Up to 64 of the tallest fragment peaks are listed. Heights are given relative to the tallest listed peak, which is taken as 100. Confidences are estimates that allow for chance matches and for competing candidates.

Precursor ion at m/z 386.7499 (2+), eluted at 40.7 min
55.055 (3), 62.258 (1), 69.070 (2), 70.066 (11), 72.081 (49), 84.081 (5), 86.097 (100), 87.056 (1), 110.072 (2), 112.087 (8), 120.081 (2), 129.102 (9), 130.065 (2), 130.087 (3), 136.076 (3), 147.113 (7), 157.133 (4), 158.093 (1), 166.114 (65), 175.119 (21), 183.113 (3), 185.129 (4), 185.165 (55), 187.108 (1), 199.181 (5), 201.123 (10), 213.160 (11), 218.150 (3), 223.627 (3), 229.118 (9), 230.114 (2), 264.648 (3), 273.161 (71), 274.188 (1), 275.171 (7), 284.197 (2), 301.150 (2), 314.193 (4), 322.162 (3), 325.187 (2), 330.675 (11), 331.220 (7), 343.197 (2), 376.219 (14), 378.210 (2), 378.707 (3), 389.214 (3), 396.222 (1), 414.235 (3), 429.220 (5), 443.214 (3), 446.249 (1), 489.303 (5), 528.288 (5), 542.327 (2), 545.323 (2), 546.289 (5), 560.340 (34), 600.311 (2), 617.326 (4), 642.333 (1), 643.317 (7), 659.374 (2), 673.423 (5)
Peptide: VIALTGAK, probability 99%
Modified residues: none; Chemical formula: C35H65N9O10; Calculated monoisotopic mass: 771.4854 Da; Share of listed intensity explained: 53%; Protein: Methionine gamma-lyase (L-methioninase) (PBR_0759, D8DY28); Organism: Segatella baroniae
Fragment ions: 72.081 imm V; 84.081 imm K-NH3; 86.097 imm L/I; 129.102 y1-H2O+; 130.087 y1-NH3+; 147.113 y1+; 157.133 int. IA-CO; 185.129 int. IA; 185.165 a2+; 201.123 y2-NH3+; 213.160 b2+; 218.150 y2+; 230.114 int. TGA; 275.171 y3+; 284.197 b3+; 343.197 int. ALTG; 376.219 y4+; 489.303 y5+; 542.327 y6-H2O+; 560.340 y6+; 673.423 y7+

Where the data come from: Sample from Segatella baroniae B14. Recorded for this sample: strain: B14; material: cells; medium: M2-B. Digestion of the proteins employed trypsin. MS/MS on Q Exactive HF, fragmentation by HCD.